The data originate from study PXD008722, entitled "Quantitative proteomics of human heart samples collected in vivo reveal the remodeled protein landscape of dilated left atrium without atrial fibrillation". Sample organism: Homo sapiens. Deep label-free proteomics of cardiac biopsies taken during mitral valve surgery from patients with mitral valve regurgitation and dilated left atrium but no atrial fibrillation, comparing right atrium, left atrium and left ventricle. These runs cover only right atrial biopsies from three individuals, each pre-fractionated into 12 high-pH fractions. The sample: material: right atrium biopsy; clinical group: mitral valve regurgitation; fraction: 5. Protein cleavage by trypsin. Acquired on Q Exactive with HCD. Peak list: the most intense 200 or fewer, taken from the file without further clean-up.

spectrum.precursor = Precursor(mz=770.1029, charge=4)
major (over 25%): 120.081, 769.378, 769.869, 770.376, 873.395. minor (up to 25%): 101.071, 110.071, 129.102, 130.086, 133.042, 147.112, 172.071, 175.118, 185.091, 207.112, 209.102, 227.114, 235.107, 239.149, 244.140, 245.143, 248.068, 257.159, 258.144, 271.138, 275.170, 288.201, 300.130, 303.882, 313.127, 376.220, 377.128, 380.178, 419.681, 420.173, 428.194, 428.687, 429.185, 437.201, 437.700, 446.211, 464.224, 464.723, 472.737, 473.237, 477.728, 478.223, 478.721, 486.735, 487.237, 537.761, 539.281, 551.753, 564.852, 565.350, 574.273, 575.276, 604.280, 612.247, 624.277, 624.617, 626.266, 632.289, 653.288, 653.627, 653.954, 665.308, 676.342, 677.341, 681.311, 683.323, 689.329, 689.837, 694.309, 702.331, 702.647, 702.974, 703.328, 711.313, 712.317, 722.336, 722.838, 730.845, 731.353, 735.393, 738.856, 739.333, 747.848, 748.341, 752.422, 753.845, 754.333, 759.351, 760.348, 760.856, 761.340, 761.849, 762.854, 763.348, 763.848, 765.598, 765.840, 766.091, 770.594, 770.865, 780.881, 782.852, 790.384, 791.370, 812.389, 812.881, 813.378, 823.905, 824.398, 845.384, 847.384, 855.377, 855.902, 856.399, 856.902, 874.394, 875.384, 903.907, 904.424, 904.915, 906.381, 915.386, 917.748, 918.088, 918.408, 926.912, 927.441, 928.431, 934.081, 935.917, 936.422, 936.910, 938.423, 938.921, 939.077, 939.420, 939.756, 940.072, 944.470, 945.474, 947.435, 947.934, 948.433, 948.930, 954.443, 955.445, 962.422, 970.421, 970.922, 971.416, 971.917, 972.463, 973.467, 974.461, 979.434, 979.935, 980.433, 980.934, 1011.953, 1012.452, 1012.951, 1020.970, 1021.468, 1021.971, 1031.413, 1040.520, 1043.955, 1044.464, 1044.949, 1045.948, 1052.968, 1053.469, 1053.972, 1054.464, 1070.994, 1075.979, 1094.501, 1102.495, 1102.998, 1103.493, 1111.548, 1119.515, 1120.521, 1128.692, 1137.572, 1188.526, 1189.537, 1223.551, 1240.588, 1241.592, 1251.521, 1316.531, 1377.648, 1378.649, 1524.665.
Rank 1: SRW(ox)QEGNVFSC(cam)SVM(ox)HEALHNHYTQK
Reliability: 0.90
Modifications: oxidation on W3, carbamidomethylation on C11 and oxidation on M14
Theoretical neutral mass: 3076.3668 Da
Error: +5.1 ppm
Share of listed intensity explained: 48%
Cleavages seen: 22 of 24
Measured neutral mass: 3076.382 Da
Explained peaks:
ion	m/z
immonium F	120.081
y16^2 iso1	979.935
b2-NH3	227.114
y16^2	979.434
b2	244.140
y17^2	1052.968
y17^2 iso1	1053.469
y16-CH4SO^2 iso1	947.934
y16-CH4SO^2	947.435
y16^2 iso2	980.433
y17-CH4SO^2 iso1	1021.468
y17^2 iso2	1053.972
y17-CH4SO^2	1020.970
y14^2	855.902
y15^2	935.917
y7	927.441
y15^2 iso1	936.422
y16-CH4SO^2 iso2	948.433
y14^2 iso1	856.399
y6	790.384
immonium H	110.071
b4	574.273
y24^4	748.341
y3	376.220
y17-CH4SO^2 iso2	1021.971
y1-H2O	129.102
y17-H2O^2 iso1	1044.464
y7^2	464.224
y5	676.342
y14-CH4SO^2	823.905
y16^3 iso1	653.627
y12^2	762.854
y4	539.281
y16-NH3^2	970.922
int. RW(ox)Q	487.237
y9	1111.548
y1	147.112
b8-H2O^2	478.223
y17-H2O^2	1043.955
y16-NH3^2 iso1	971.416
y11^2	689.329
y11	1377.648
int. GN	172.071
y10	1240.588
y7^2 iso1	464.723
y8	1040.520
y16-H2O^2	970.421
y1-NH3	130.086
y18^2	1102.495
y11 iso1	1378.649
b7-H2O^2	428.687
b3	446.211
immonium Q	101.071
y2-H2O	257.159
immonium C(cam)	133.042
y2	275.170
y16^2 iso3	980.934
y16^3	653.288
y2-NH3	258.144
y13^2	812.389
y11^2 iso1	689.837
y14-NH3^2	847.384
y16-NH3^2 iso2	971.917
y12-NH3^2	754.333
y12-H2O^2	753.845
y14^2 iso2	856.902
y18^2 iso2	1103.493
int. SC(cam)	248.068
p-NH3^4 iso1	766.091
int. FS-CO	207.112
y15^3	624.277
b9-H2O^2	551.753
int. FS	235.107
b2 iso1	245.143
y15-H2O^2	926.912
y10 iso1	1241.592
b7-H2O^2 iso1	429.185
y5 iso1	677.341
b10^2	604.280
b18^2	1075.979
y15^3 iso1	624.617
y16-CH4SO^2 iso3	948.930
int. GNV	271.138
y18^2 iso1	1102.998
p-H2O^4	765.598
p-NH3^4	765.840
b8-H2O^2 iso1	478.721
b4 iso1	575.276